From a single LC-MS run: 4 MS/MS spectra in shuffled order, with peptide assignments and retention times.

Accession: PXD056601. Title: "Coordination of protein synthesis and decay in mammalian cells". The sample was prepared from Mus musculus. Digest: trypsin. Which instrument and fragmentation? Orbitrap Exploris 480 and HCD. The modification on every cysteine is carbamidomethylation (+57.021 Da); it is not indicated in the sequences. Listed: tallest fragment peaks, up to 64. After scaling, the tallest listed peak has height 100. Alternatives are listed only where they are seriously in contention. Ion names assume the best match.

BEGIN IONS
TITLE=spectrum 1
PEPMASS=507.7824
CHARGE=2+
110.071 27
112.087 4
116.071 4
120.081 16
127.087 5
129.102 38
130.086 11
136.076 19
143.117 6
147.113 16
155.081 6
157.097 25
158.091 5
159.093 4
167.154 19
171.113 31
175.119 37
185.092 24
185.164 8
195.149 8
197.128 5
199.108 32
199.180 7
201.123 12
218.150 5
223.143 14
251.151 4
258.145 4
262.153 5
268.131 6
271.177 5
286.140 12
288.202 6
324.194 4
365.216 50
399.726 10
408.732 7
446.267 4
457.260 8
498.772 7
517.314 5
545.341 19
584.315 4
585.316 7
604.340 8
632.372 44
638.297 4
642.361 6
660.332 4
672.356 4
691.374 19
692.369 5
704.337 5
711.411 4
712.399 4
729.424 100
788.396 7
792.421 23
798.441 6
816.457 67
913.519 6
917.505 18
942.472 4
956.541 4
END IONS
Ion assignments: 175.12 [y1] | 288.20 [y2] | 545.34 [y5] | 632.37 [y6] | 729.42 [y7] | 365.22 [y7^2+] | 816.46 [y8] | 408.73 [y8^2+] | 913.52 [y9] | 457.26 [y9^2+] | 199.11 [b2] | 286.14 [b3] | 158.09 [y1-NH3] | 271.18 [y2-NH3] | 711.41 [y7-H2O] | 712.40 [y7-NH3] | 798.44 [y8-H2O] | 399.73 [y8-H2O^2+] | 268.13 [b3-H2O] | 171.11 [a2] | 258.15 [a3] | 498.77 [precursor-H2O^2+] | 157.10 [internal PS-CO] | 185.09 [internal PS] | 201.12 [internal SL] | 112.09 [imm R-NH3]
Shortlist:
1. TPSPSGSLLR, probability 0.99
RT (min): 66.4

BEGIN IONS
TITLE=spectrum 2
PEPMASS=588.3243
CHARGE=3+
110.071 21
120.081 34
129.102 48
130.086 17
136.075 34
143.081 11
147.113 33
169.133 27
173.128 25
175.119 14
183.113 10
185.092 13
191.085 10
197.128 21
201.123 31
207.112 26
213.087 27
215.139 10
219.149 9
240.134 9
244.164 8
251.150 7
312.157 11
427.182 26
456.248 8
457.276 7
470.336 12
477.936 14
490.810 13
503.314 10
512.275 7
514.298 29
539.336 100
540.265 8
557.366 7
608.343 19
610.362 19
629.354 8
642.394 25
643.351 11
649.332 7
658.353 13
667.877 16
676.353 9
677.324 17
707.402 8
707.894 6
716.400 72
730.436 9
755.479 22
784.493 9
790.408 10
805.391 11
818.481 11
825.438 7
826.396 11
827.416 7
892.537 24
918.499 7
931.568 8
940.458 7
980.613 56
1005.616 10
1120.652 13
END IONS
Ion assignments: 147.11 [y1] | 457.28 [y4] | 514.30 [y5] | 642.39 [y6] | 755.48 [y7] | 892.54 [y8] | 1005.62 [y9] | 503.31 [y9^2+] | 1120.65 [y10] | 610.36 [y11^2+] | 667.88 [y12^2+] | 716.40 [y13^2+] | 477.94 [y13^3+] | 825.44 [y15^2+] | 201.12 [b2] | 129.10 [y1-H2O] | 130.09 [y1-NH3] | 707.40 [y13-H2O^2+] | 707.89 [y13-NH3^2+] | 183.11 [b2-H2O] | 173.13 [a2] | 312.16 [internal PDV] | 427.18 [internal PDVD] | 540.27 [internal PDVDL] | 677.32 [internal PDVDLH] | 110.07 [imm H]
Shortlist:
1. ISMPDVDLHLKGPNVK, probability 0.99
Probably co-isolated: VPPVQVSPLIK/2 at m/z 588.87, with 197.13 [b2] | 470.34 [y4] | 557.37 [y5] | 784.49 [y7] | 980.61 [y9]
RT (min): 93.8

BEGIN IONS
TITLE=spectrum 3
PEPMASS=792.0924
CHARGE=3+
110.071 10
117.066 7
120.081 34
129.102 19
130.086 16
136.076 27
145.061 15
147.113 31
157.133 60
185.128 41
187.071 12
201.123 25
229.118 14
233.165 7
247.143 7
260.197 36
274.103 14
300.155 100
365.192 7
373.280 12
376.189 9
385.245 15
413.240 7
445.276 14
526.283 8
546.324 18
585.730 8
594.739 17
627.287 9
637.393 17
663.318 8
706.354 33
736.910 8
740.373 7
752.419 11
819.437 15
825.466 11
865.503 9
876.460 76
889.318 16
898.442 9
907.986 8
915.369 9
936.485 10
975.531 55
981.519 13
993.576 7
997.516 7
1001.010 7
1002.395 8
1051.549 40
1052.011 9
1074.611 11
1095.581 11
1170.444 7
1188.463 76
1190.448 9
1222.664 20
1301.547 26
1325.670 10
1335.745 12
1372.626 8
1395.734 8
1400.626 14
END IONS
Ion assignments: 147.11 [y1] | 260.20 [y2] | 373.28 [y3] | 637.39 [y5] | 752.42 [y6] | 865.50 [y7] | 1222.66 [y10] | 1335.75 [y11] | 736.91 [y12^2+] | 907.99 [y15^2+] | 981.52 [y16^2+] | 1095.58 [y18^2+] | 185.13 [b2] | 300.16 [b3] | 413.24 [b4] | 129.10 [y1-H2O] | 130.09 [y1-NH3] | 157.13 [a2] | 385.25 [a4] | 187.07 [internal AD] | 201.12 [internal DL-CO] | 229.12 [internal DL] | 365.19 [internal LNH] | 376.19 [internal DLF] | 110.07 [imm H] | 120.08 [imm F] | 136.08 [imm Y]
Shortlist:
1. LADLFDLNHLTQQLDTYILK, probability 0.99
RT (min): 134.0

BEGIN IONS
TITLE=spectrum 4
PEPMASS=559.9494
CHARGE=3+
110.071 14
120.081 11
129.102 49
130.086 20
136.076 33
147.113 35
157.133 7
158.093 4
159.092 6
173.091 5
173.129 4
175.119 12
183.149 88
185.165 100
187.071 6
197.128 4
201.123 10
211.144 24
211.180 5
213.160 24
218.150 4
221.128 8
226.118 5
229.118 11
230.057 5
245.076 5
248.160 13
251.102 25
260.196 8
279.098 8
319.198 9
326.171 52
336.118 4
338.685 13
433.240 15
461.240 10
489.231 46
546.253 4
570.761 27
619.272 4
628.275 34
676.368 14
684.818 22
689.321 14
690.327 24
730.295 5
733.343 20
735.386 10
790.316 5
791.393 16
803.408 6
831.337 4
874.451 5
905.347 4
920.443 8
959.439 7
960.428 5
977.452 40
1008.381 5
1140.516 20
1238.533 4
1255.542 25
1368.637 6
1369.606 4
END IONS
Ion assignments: 147.11 [y1] | 248.16 [y2] | 319.20 [y3] | 433.24 [y4] | 676.37 [y6] | 338.69 [y6^2+] | 791.39 [y7] | 977.45 [y9] | 489.23 [y9^2+] | 1140.52 [y10] | 570.76 [y10^2+] | 1255.54 [y11] | 628.28 [y11^2+] | 1368.64 [y12] | 684.82 [y12^2+] | 733.34 [y13^2+] | 213.16 [b2] | 129.10 [y1-H2O] | 130.09 [y1-NH3] | 959.44 [y9-H2O] | 960.43 [y9-NH3] | 619.27 [y11-H2O^2+] | 185.17 [a2] | 173.09 [internal AT] | 183.15 [internal PL-CO] | 187.07 [internal GE] | 197.13 [internal VP] | 201.12 [internal LD-CO] | 211.14 [internal PL] | 229.12 [internal LD] | 245.08 [internal ED] | 251.10 [internal DY-CO] | 279.10 [internal DY] | 326.17 [internal PLD] | 336.12 [internal DYG] | 546.25 [internal PLDYG] | 136.08 [imm Y]
Shortlist:
1. LVPLDYGEDDKNATK, probability 0.99
RT (min): 71.9